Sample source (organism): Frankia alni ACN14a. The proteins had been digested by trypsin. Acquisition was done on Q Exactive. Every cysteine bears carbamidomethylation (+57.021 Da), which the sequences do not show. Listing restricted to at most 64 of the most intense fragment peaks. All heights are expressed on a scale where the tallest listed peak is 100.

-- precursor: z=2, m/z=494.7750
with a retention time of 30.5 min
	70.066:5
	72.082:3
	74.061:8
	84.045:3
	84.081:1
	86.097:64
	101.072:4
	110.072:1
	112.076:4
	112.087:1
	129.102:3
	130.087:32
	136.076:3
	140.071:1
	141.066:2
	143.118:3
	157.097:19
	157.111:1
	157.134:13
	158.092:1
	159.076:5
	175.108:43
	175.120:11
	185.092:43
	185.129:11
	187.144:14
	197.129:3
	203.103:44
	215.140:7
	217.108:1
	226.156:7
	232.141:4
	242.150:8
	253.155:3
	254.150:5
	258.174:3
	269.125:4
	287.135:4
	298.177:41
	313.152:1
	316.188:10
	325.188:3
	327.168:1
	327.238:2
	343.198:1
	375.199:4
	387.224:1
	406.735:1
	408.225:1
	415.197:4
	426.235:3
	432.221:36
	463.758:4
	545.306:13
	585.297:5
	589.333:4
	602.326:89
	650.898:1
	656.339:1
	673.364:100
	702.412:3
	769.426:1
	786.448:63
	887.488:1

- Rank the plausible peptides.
  1. TTLAGLGAER (confidence 99%)

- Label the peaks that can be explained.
  - a(1), 74.061
- E-H2O immonium, 84.045
- L/I immonium, 86.097
- R-NH3 immonium, 112.087
- y(1)-H2O, 157.111
- internal LA-CO, 157.134
- y(1)-NH3, 158.092
- a(2), 175.108
- y(1), 175.120
- b(2)-H2O, 185.092
- internal LA, 185.129
- internal TL-CO, 187.144
- internal TL-H2O, 197.129
- b(2), 203.103
- internal TL, 215.140
- internal LAG, 242.150
- y(2)-NH3, 287.135
- b(3)-H2O, 298.177
- b(3), 316.188
- internal TLAG, 343.198
- y(3), 375.199
- b(4), 387.224
- y(4)-NH3, 415.197
- b(5)-H2O, 426.235
- y(4), 432.221
- y(5), 545.306
- y(6)-NH3, 585.297
- y(6), 602.326
- y(7)-NH3, 656.339
- y(7), 673.364
- y(8)-NH3, 769.426
- y(8), 786.448
- y(9), 887.488

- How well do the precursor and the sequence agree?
  Computed m/z 494.7747, giving +0.5 ppm error.

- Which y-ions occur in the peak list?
  y1, y3, y4, y5, y6, y7, y8 and y9.

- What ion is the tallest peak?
  Ion y(7) is the peak at m/z 673.364: the last 7 residues (AGLGAER), charge 1+.